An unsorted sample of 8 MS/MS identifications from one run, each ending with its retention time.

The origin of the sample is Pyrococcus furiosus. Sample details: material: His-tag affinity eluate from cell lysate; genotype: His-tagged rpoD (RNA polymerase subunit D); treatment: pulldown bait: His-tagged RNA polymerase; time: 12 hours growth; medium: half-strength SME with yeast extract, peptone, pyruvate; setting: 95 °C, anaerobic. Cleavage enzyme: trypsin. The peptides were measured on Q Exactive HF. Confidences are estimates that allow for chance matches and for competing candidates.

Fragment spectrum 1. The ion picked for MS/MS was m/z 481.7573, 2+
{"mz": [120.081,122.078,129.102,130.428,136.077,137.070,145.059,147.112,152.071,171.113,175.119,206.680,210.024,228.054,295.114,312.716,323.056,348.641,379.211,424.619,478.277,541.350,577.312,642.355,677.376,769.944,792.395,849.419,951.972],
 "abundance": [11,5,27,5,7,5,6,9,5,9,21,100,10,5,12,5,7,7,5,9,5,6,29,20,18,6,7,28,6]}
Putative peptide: IGDAQVFGR
Reliability: near certain
Peak assignments:
* 175.119 = y1+
* 379.211 = y3+
* 478.277 = y4+
* 677.376 = y6+
* 792.395 = y7+
* 849.419 = y8+
* 171.113 = b2+
* 120.081 = imm(F)
RT: 25.1 min

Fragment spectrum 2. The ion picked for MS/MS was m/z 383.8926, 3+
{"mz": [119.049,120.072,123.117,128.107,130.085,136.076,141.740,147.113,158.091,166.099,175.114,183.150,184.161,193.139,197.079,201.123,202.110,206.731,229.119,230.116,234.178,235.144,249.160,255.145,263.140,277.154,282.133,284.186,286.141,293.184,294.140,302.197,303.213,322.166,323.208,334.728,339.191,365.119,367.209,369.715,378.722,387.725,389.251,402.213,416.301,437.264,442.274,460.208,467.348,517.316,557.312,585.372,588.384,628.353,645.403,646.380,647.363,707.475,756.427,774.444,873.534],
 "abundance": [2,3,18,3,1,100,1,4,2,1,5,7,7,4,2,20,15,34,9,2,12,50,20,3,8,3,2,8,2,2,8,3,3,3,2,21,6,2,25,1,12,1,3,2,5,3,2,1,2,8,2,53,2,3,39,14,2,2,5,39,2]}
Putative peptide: IYVEGATLRK
Reliability: near certain
Peak assignments:
* 147.113 = y1+
* 303.213 = y2+
* 416.301 = y3+
* 588.384 = y5+
* 645.403 = y6+
* 323.208 = y6++
* 774.444 = y7+
* 387.725 = y7++
* 437.264 = y8++
* 277.154 = b2+
* 130.085 = y1-NH3+
* 756.427 = y7-H2O+
* 378.722 = y7-H2O++
* 249.160 = a2+
* 286.141 = internal-VEG
* 442.274 = internal-ATLR
* 136.076 = imm(Y)
RT: 22.3 min

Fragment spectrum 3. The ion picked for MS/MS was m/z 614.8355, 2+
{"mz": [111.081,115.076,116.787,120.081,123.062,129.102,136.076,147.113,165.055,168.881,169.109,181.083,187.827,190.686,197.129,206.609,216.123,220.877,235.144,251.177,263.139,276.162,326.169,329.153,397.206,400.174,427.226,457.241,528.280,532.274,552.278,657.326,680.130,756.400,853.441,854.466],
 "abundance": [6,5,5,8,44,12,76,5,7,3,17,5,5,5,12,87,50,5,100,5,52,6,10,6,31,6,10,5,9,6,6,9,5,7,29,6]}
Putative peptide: VYLPVEAYFK
Reliability: near certain
Peak assignments:
* 147.113 = y1+
* 457.241 = y3+
* 528.280 = y4+
* 657.326 = y5+
* 756.400 = y6+
* 853.441 = y7+
* 427.226 = y7++
* 263.139 = b2+
* 129.102 = y1-H2O+
* 235.144 = a2+
* 197.129 = internal-PV
* 326.169 = internal-PVE
* 397.206 = internal-PVEA
* 120.081 = imm(F)
* 136.076 = imm(Y)
RT: 45.3 min

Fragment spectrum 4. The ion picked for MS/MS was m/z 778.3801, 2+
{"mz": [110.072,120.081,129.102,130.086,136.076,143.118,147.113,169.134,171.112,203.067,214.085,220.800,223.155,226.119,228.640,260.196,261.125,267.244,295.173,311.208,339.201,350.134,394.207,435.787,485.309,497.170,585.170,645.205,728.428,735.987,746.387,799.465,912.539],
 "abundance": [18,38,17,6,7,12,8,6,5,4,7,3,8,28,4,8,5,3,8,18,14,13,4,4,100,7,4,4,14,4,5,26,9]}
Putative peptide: SDFM(ox)M(ox)IAGSVPGAIK
Reliability: near certain
Peak assignments:
* 147.113 = y1+
* 260.196 = y2+
* 485.309 = y5+
* 728.428 = y8+
* 799.465 = y9+
* 203.067 = b2+
* 350.134 = b3+
* 497.170 = b4+
* 129.102 = y1-H2O+
* 130.086 = y1-NH3+
* 226.119 = internal-PGA
* 261.125 = internal-M(ox)I
* 339.201 = internal-PGAI
* 120.081 = imm(F)
RT: 34.9 min

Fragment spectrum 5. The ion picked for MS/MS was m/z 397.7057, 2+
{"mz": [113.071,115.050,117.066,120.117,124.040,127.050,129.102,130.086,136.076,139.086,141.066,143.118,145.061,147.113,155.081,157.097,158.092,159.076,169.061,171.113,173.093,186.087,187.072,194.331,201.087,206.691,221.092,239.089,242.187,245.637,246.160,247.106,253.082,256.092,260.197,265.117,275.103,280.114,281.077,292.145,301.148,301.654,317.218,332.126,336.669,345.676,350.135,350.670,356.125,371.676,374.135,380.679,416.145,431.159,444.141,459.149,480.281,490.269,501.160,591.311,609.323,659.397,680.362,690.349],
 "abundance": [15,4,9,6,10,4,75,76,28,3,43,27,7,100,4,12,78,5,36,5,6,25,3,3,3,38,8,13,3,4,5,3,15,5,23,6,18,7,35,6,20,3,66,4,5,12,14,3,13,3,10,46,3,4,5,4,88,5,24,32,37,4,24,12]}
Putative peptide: NAEYGLK
Reliability: near certain
Peak assignments:
* 147.113 = y1+
* 260.197 = y2+
* 317.218 = y3+
* 480.281 = y4+
* 609.323 = y5+
* 680.362 = y6+
* 186.087 = b2+
* 129.102 = y1-H2O+
* 130.086 = y1-NH3+
* 242.187 = y2-H2O+
* 591.311 = y5-H2O+
* 169.061 = b2-NH3+
* 158.092 = a2+
* 143.118 = internal-GL-CO
* 171.113 = internal-GL
* 173.093 = internal-AE-CO
* 201.087 = internal-AE
* 221.092 = internal-YG
* 332.126 = internal-EYG-H2O
* 350.135 = internal-EYG
* 136.076 = imm(Y)
RT: 17.4 min

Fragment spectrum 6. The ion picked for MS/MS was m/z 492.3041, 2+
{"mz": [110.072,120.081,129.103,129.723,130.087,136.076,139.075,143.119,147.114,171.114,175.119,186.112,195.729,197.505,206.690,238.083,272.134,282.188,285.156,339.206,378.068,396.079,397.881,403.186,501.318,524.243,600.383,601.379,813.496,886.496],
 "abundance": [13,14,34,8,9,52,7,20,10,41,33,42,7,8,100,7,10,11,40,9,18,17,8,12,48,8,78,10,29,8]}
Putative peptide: VANVVVLNR
Reliability: near certain
Peak assignments:
* 175.119 = y1+
* 501.318 = y4+
* 600.383 = y5+
* 813.496 = y7+
* 171.114 = b2+
* 285.156 = b3+
* 272.134 = y2-NH3+
* 143.119 = a2+
RT: 26.4 min

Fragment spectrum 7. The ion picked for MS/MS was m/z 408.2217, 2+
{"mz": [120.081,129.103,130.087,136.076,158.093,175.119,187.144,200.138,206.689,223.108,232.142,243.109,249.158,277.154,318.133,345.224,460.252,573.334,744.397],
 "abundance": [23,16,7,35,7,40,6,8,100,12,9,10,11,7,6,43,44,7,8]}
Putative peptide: AGNLDLGR
Reliability: near certain
Peak assignments:
* 175.119 = y1+
* 232.142 = y2+
* 345.224 = y3+
* 460.252 = y4+
* 573.334 = y5+
* 744.397 = y7+
* 243.109 = b3+
* 158.093 = y1-NH3+
RT: 19.9 min

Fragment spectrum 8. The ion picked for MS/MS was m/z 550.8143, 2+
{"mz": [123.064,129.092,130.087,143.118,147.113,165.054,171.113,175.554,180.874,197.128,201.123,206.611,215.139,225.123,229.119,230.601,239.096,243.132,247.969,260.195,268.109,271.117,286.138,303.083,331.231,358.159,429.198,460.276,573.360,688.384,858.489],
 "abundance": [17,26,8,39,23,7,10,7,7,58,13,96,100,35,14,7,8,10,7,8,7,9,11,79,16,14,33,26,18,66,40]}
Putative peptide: ELGLDIEALK
Reliability: near certain
Peak assignments:
* 147.113 = y1+
* 260.195 = y2+
* 331.231 = y3+
* 460.276 = y4+
* 573.360 = y5+
* 688.384 = y6+
* 858.489 = y8+
* 243.132 = b2+
* 130.087 = y1-NH3+
* 225.123 = b2-H2O+
* 215.139 = a2+
* 143.118 = internal-LG-CO
* 171.113 = internal-LG
* 201.123 = internal-LD-CO
* 229.119 = internal-LD
* 286.138 = internal-GLD
* 358.159 = internal-DIE
* 429.198 = internal-DIEA
RT: 40.6 min